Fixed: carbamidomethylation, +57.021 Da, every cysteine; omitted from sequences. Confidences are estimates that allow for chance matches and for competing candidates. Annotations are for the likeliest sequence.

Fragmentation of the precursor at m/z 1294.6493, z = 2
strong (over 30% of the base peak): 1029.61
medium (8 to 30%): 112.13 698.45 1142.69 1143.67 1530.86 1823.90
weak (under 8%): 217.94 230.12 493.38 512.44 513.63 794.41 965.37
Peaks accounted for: y6 698.45, y9 1029.61, y10 1142.69
Peptide: SYGSQEIMYNSWLPSFPLTIVR - toss-up, 60% / other - toss-up, 40%
Measured neutral mass: 2587.284 Da

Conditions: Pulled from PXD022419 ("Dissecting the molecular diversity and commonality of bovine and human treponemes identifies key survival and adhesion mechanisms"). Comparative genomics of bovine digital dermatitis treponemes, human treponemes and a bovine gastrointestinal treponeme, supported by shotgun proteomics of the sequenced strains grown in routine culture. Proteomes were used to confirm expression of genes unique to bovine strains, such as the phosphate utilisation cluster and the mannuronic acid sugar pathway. Recorded for this sample: organism: Treponema pedis; material: cell pellet. The proteins underwent trypsin digestion. The mass spectrometer used for acquisition was Q Exactive.